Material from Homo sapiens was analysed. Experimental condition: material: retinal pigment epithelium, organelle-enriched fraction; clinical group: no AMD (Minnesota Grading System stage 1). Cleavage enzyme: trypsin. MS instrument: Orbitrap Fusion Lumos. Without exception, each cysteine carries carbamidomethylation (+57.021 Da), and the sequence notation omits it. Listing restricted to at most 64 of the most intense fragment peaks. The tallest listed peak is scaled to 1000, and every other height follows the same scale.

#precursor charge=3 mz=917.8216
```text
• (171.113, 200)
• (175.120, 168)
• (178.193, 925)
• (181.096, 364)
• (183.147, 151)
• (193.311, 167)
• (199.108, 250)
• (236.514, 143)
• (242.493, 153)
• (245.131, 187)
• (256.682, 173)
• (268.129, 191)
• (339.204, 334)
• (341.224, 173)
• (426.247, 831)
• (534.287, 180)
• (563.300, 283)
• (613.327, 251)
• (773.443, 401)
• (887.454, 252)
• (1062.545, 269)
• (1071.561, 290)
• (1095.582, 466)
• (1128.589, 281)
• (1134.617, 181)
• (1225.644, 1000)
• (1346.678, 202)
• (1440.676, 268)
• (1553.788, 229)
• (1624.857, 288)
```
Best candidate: LSPTYPLQAGVALTNPGPSNPLHPGPR
Reliability: highly likely
Mass error: -2.7 ppm; Cleavages seen: 9 of 26; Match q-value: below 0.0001; Species: Homo sapiens; Measured neutral mass: 2750.443 Da; Order taken from the database: L1-Y5, P6-V11, A12-N15, P18-N20, P21-L22, P24-P26
Labelled peaks:
1225.64	y12+
426.25	y4+
1095.58	y22++
773.44	y7+
181.10	internal PT-H2O
339.20	internal PLQ
1071.56	y10+
1624.86	y16+
563.30	y5+
1128.59	y11+
613.33	y12++
199.11	internal PT
171.11	internal VA
175.12	y1+